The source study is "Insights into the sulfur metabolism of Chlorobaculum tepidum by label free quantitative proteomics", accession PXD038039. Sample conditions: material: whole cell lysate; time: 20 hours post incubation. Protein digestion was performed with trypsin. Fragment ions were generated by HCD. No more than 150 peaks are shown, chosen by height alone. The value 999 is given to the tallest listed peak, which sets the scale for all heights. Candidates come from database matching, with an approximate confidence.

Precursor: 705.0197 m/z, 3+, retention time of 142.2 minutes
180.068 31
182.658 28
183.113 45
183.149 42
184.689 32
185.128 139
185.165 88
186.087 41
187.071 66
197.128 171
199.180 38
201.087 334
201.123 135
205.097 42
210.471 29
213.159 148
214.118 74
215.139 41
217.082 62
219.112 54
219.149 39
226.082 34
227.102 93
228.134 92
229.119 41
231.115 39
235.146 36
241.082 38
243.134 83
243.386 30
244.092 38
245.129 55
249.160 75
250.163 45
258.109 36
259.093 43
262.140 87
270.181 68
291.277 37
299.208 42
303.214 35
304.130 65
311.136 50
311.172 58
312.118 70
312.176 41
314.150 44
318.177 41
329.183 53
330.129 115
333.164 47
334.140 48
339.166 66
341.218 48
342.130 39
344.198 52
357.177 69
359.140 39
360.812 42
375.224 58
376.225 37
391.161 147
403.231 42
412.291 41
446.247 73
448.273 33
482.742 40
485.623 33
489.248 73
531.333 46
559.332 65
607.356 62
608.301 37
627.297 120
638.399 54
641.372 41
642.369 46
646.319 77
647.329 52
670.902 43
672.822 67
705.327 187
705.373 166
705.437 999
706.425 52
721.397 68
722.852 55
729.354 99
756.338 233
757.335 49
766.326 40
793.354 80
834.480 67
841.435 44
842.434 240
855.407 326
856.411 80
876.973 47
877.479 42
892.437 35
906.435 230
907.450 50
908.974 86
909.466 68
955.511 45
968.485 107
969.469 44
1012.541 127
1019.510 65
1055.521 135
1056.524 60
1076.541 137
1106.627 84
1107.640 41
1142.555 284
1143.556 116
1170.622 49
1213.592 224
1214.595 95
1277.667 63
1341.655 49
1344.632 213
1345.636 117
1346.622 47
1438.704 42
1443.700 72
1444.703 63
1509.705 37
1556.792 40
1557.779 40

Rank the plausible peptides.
{"AEEAGVLVMASSIVESNNHR": "99%"}

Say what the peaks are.
- b2+, 201.087
- internal-AGV, 228.134
- internal-EAG, 258.109
- internal-GVL, 270.181
- b3-H2O+, 312.118
- y5++, 314.150
- b3+, 330.129
- internal-AGVL, 341.218
- internal-LVM, 344.198
- internal-EAGV, 357.177
- y5+, 627.297
- y12++, 672.822
- y6+, 756.338
- y6+ isotope, 757.335
- y7+, 855.407
- y7+ isotope, 856.411
- y8+, 968.485
- y9+, 1055.521
- y9+ isotope, 1056.524
- y10+, 1142.555
- y10+ isotope, 1143.556
- y11+, 1213.592
- y11+ isotope, 1214.595
- y12+, 1344.632
- y12+ isotope, 1345.636
- y13+, 1443.700
- y13+ isotope, 1444.703
- y14+, 1556.792

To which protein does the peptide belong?
IrrE N-terminal-like domain-containing protein (CT2253, Q8KAB3), residues 164 to 183.

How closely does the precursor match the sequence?
By calculation the m/z is 705.0163, which means an error of +4.9 ppm.

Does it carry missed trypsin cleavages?
The peptide contains none.

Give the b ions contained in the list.
b2 and b3.